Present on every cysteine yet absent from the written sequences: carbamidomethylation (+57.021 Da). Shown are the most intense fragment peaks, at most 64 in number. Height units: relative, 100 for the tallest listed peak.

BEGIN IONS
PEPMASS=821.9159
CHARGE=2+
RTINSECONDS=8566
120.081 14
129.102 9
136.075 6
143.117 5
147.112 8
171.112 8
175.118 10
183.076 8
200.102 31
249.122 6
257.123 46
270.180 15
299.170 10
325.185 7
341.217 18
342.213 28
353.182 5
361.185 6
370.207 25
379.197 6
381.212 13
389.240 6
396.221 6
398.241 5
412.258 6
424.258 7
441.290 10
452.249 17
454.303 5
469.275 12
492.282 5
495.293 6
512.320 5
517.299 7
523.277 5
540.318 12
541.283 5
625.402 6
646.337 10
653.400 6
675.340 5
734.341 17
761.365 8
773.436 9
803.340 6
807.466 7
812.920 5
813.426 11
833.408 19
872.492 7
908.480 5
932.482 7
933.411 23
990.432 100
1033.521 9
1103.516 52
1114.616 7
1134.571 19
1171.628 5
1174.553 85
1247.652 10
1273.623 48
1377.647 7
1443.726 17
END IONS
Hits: {"AQGLVALGGDDEQLEK": 0.99}
Modifications: none
Chemical formula: C69H115N19O27
Monoisotopic mass: 1641.8210 Da
Explained intensity: 69%
Bond coverage: 12 of 15
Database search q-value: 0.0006
Fragment assignments:
m/z 129.102: y1-H2O
m/z 143.117: internal GL-CO
m/z 147.112: y1
m/z 171.112: internal GL
m/z 183.076: b2-NH3
m/z 200.102: b2
m/z 257.123: b3
m/z 270.180: internal GLV
m/z 299.170: internal QGL
m/z 341.217: internal GLVA
m/z 342.213: a4
m/z 353.182: b4-NH3
m/z 370.207: b4
m/z 389.240: y3
m/z 398.241: internal QGLV
m/z 452.249: b5-NH3
m/z 469.275: b5
m/z 512.320: a6
m/z 517.299: y4
m/z 540.318: b6
m/z 625.402: a7
m/z 646.337: y5
m/z 653.400: b7
m/z 761.365: y6
m/z 933.411: y8
m/z 990.432: y9
m/z 1103.516: y10
m/z 1174.553: y11
m/z 1273.623: y12
m/z 1443.726: y14

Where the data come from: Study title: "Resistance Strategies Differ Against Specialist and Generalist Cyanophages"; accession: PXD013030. Sample details: organism: Synechococcus; treatment: cyanophage infection. The peptides result from digestion with trypsin. Tandem mass spectra were obtained on Q Exactive by means of HCD fragmentation.